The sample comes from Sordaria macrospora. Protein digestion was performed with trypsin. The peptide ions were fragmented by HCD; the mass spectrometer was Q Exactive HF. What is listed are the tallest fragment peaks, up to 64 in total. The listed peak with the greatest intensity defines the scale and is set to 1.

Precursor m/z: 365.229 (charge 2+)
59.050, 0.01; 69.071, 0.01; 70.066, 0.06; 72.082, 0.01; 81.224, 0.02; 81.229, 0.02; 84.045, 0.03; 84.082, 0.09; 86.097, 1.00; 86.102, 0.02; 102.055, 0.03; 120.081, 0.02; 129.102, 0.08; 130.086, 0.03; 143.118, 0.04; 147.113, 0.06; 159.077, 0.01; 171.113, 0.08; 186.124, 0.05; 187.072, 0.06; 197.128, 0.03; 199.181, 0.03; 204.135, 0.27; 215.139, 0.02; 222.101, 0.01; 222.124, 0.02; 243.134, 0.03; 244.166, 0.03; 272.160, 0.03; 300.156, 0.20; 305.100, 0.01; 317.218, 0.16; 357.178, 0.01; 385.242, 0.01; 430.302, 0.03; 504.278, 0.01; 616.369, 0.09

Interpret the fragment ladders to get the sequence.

A precursor at m/z 365.229 with charge 2+ means a neutral mass of 728.443 Da.

Series: y; read from: C-terminus; start: water plus a proton (19.018):
y1 147.113: +128.095 = K
y2 204.135: +57.022 = G
y3 317.218: +113.083 = L/I
y4 430.302: +113.084 = L/I
y? 616.369: +186.067 = a gap, perhaps W, or A + D, or E + G
Going from the last y ion to the whole peptide (MH+): 113.08 = L/I

b series read N-terminus first; origin at a proton (1.007):
b2 171.113: +170.106 = a gap, perhaps A + V, or G + L/I
b3 300.156: +129.043 = E

The complement of y 616.369 lies 57.02 from b 171.113: G

Answer: the peptide is LGEIIGK, with calculated mass 728.443 Da. Caveat: nothing in these steps tells L from I.

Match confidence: 99%
Interpreted peaks:
m/z 84.045: imm(E-H2O)
m/z 84.082: imm(K-NH3)
m/z 86.097: imm(L/I)
m/z 102.055: imm(E)
m/z 129.102: y1-H2O
m/z 130.086: y1-NH3
m/z 143.118: a2
m/z 147.113: y1
m/z 159.077: int(GE-CO)
m/z 171.113: b2
m/z 186.124: y2-H2O
m/z 187.072: int(GE)
m/z 204.135: y2
m/z 215.139: int(EI-CO)
m/z 243.134: int(EI)
m/z 272.160: a3
m/z 300.156: b3
m/z 317.218: y3
m/z 430.302: y4
m/z 616.369: y6